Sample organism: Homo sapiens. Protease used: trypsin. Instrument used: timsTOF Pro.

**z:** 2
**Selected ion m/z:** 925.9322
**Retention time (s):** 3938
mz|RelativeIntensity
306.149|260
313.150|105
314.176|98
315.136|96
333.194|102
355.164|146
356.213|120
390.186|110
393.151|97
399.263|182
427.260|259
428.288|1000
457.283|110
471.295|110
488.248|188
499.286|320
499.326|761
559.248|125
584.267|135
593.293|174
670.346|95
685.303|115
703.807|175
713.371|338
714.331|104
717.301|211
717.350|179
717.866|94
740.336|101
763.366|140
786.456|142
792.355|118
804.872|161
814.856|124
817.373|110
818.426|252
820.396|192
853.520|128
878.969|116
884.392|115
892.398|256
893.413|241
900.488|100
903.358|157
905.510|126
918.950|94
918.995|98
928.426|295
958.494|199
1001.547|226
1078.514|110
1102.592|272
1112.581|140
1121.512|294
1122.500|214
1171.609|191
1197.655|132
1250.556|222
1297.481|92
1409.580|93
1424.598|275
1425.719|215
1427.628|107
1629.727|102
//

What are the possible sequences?
LELAC[Propionamide]ETQEEVDSWK
Probability correct: 0.99

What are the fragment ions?
333.194: y2, 763.366: y6, 892.398: y7, 1121.512: y9, 1250.556: y10, 1424.598: y11, 804.872: y13 2+, 356.213: b3, 427.260: b4, 703.807: y11-H2O 2+, 399.263: a4